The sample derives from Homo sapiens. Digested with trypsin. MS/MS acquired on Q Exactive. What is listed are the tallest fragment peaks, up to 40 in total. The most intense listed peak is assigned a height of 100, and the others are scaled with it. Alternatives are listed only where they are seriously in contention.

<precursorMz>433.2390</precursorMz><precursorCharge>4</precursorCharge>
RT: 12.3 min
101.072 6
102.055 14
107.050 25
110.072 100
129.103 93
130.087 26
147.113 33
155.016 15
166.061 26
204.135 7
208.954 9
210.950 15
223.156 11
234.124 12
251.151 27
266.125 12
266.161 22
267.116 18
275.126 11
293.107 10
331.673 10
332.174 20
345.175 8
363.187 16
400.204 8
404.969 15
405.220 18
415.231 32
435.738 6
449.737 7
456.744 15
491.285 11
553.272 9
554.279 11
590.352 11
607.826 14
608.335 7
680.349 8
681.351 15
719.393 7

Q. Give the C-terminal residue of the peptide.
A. Lysine, symbol K.

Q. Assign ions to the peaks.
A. 147.113 -> y1+, 363.187 -> y3+, 491.285 -> y4+, 590.352 -> y5+, 719.393 -> y6+, 607.826 -> y12++, 404.969 -> y15++++, 251.151 -> b2+, 456.744 -> b9++, 129.103 -> y1-H2O+, 130.087 -> y1-NH3+, 345.175 -> y3-H2O+, 223.156 -> a2+, 101.072 -> imm. Q, 102.055 -> imm. E, 110.072 -> imm. H, 405.220 -> y15++++ isotope

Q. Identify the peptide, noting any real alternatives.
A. IHHKPGGGQVEVKSEK (prob. 0.99)